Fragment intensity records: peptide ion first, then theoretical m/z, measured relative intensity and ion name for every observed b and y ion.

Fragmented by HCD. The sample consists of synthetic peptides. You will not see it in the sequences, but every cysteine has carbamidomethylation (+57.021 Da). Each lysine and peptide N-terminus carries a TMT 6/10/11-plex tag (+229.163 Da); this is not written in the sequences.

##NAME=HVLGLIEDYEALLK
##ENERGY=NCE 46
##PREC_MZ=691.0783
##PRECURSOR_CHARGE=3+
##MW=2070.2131
         质荷比         相对强度           归属
======================================
     184.118            1       b1(2+)
     233.652            2       b2(2+)
     290.194            4       b3(2+)
     318.705           42       b4(2+)
     367.229           80           b1
     375.247           15       b5(2+)
     376.276           84           y1
     431.789            4       b6(2+)
     466.298           56           b2
     489.360           67           y2
     496.311            3       b7(2+)
     553.824            9       b8(2+)
     579.382           36           b3
     602.444           24           y3
     636.403          100           b4
     673.481           21           y4
     749.487           71           b5
     802.524            6           y5
     862.571           11           b6
     965.587            1           y6
     991.614            4           b7
    1106.641           16           b8
END

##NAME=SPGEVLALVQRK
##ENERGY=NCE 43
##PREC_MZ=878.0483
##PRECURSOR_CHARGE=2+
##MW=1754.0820
         质荷比         相对强度           归属
======================================
     317.202           99           b1
     376.276          100           y1
     471.276           15           b3
     532.377            8           y2
     600.319           73           b4
     660.435            9           y3
     699.387           43           b5
     759.504            4           y4
     812.472           30           b6
     872.588            6           y5
     883.509           31           b7
     943.625           10           y6
     996.593            9           b8
    1056.709           11           y7
    1095.661            3           b9
    1155.777           10           y8
    1284.820            4           y9
    1341.842            3          y10
    1438.894           20          y11
END

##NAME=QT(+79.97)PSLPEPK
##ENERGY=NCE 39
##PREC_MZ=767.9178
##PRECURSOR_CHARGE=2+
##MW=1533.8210
         质荷比         相对强度           归属
======================================
     358.229           23           b1
     376.276            8           y1
     473.328          100           y2
     539.243            4           b2
     602.371            3           y3
     699.424           39           y4
     812.508            5           y5
     899.540            2           y6
     996.593           14           y7
END

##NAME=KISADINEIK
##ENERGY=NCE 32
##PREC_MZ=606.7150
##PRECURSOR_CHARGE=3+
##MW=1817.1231
         质荷比         相对强度           归属
======================================
     294.218            4       b1(2+)
     350.760            6       b2(2+)
     376.276           22           y1
     394.276            8       b3(2+)
     429.794            5       b4(2+)
     487.308          100       b5(2+)
     489.360           19           y2
     543.850           17       b6(2+)
     600.871           21       b7(2+)
     618.402           10           y3
     665.393           30       b8(2+)
     721.935            8       b9(2+)
     732.445           20           y4
     845.529           21           y5
     858.581            1           b4
     960.556            4           y6
     973.608            7           b5
    1031.593            3           y7
    1086.692            2           b6
    1118.625            4           y8
    1200.735            1           b7
    1231.710            2           y9
    1329.778            2           b8
END

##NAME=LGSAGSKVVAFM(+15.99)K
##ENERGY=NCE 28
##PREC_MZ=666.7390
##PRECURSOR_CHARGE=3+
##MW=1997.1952
         质荷比         相对强度           归属
======================================
     335.693            2       y3(2+)
     343.254           31           b1
     376.276           18           y1
     400.276            9           b2
     487.308            7           b3
     523.311            9           y2
     530.332           34       b7(2+)
     558.345            7           b4
     579.866           72       b8(2+)
     629.400          100       b9(2+)
     648.909            3       y7(2+)
     664.919           56      b10(2+)
     670.380           15           y3
     692.425            3       y8(2+)
     702.398            3           b6
     720.936           10       y9(2+)
     738.453           17      b11(2+)
     741.417           17           y4
     756.455            4      y10(2+)
     811.971            7      b12(2+)
     828.481           21      y12(2+)
     840.485           10           y5
     939.553            3           y6
END

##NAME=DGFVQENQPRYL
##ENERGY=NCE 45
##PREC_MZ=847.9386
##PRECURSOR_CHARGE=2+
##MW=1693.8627
         质荷比         相对强度           归属
======================================
     132.102            1           y1
     295.165           10           y2
     345.197           63           b1
     402.219           54           b2
     451.266            4           y3
     548.319           26           y4
     549.287          100           b3
     648.355           40           b4
     676.378            3           y5
     776.414           22           b5
     790.421            9           y6
     905.457            9           b6
     919.463            3           y7
    1019.500            7           b7
    1047.522            2           y8
    1146.590            3           y9
    1147.558            2           b8
    1293.659            1          y10
    1350.680            9          y11
END

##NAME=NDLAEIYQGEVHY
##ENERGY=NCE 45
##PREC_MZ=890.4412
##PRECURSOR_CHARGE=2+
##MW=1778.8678
         质荷比         相对强度           归属
======================================
     182.081            1           y1
     319.140           32           y2
     344.213           17           b1
     418.208            1           y3
     459.240          100           b2
     572.324           45           b3
     643.361           54           b4
     772.404           88           b5
     885.488           18           b6
    1048.551            3           b7
    1176.610            1           b8
END

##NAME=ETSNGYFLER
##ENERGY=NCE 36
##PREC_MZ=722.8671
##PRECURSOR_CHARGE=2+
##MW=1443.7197
         质荷比         相对强度           归属
======================================
     175.119           91           y1
     304.162            7           y2
     359.213           38           b1
     417.246            7           y3
     460.260           12           b2
     547.292           16           b3
     564.314           11           y4
     661.335           21           b4
     718.357           81           b5
     727.377            3           y5
     784.399           19           y6
     881.420          100           b6
     898.442           13           y7
     985.474           25           y8
    1028.489           52           b7
    1086.521           55           y9
    1141.573           16           b8
    1270.615           30           b9
END

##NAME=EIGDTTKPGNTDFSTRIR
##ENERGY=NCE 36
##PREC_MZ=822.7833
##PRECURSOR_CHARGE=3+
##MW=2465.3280
         质荷比         相对强度           归属
======================================
     175.119           53           y1
     288.203           13           y2
     359.213           67           b1
     390.230           33       y6(2+)
     444.304           13           y3
     472.297           27           b2
     529.318            7           b3
     602.353           87       b7(2+)
     632.326           20      y11(2+)
     644.345          100           b4
     736.411           13      b10(2+)
     745.393           13           b5
     779.452           67           y6
     844.449           73      b12(2+)
     846.441           13           b6
     894.479            7           y7
     912.002           60      y14(2+)
     917.983            7      b13(2+)
     961.499            7      b14(2+)
     998.026           20      y16(2+)
    1054.568           20      y17(2+)
    1090.073           13      b16(2+)
    1146.615           47      b17(2+)
    1263.644           20          y11
END